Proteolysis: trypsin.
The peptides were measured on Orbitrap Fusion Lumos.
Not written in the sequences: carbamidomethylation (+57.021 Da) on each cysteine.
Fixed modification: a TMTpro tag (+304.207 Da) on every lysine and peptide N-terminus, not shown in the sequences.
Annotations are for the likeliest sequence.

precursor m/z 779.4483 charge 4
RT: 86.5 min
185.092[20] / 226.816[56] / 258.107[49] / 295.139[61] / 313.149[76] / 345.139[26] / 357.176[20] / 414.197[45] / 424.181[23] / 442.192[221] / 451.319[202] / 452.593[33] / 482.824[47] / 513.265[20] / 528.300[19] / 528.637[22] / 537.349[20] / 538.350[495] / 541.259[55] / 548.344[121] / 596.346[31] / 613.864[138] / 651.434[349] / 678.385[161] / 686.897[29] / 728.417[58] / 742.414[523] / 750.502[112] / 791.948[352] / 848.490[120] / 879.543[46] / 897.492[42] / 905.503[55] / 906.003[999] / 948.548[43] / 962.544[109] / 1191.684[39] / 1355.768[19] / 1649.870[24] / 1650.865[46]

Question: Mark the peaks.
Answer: y1+ at 451.319; y2+ at 538.350; y3+ at 651.434; y4+ at 750.502; y5+ at 879.543; y8+ at 1191.684; y8++ at 596.346; b3++ at 482.824; b4++ at 548.344; b5++ at 613.864; b6+ at 1355.768; b6++ at 678.385; b7++ at 742.414; b8++ at 791.948; b9++ at 848.490; b10++ at 906.003; b11++ at 962.544; b10-NH3++ at 897.492; int. PS at 185.092; int. EQ at 258.107; int. PSQ-H2O at 295.139; int. PSQ at 313.149; int. SQE at 345.139; int. EQV at 357.176; int. PSQE at 442.192; int. PSQEV at 541.259

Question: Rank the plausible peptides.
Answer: KINMMEQVLDIPSQEVISK
Conf.: very high, 99%